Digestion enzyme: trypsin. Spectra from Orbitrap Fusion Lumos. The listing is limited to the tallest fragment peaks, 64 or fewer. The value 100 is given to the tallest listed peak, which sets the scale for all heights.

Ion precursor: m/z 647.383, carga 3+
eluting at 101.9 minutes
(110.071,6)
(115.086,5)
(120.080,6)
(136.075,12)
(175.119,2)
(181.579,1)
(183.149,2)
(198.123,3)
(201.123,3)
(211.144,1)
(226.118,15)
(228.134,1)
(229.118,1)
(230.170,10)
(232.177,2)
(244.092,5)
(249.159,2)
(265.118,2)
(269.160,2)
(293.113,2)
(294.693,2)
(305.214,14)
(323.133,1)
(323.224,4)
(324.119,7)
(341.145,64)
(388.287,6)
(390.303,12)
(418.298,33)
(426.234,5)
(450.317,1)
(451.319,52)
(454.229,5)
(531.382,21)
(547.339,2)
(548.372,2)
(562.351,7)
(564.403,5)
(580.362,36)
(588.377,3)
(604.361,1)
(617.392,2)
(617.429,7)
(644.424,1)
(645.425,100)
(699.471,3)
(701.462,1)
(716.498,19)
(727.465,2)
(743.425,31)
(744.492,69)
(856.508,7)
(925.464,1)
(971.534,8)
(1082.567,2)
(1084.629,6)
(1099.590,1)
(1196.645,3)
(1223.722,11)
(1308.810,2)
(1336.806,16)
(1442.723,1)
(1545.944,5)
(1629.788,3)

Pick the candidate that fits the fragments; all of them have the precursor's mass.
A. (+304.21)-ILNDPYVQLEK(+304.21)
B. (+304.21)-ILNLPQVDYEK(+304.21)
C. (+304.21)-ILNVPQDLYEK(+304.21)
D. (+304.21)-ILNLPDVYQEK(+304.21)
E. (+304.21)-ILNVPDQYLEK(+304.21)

The answer is (+304.21)-ILNVPQDLYEK(+304.21), option C.

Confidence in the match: secure
Assigned peaks:
| m/z | ion |
|---|---|
| 645.425 | b3 |
| 744.492 | b4 |
| 341.145 | internal PQD |
| 451.319 | y1 |
| 580.362 | y2 |
| 418.298 | b1 |
| 743.425 | y3 |
| 531.382 | b2 |
| 716.498 | a4 |
| 226.118 | internal PQ |
| 305.214 | intact tag |
| 390.303 | a1 |
| 136.075 | imm(Y) |
| 971.534 | y5 |
| 856.508 | y4 |
| 617.429 | a3 |
| 562.351 | y2-H2O |
| 1084.629 | b7 |
| 244.092 | internal QD |
| 454.229 | internal PQDL |
| 1196.645 | y7 |
| 198.123 | internal PQ-CO |
| 201.123 | internal DL-CO |
| 1082.567 | y6-NH3 |
| 265.118 | internal YE-CO |
| 293.113 | internal YE |
| 727.465 | b4-NH3 |
| 1099.590 | y6 |
| 228.134 | internal LN |
| 229.118 | internal DL |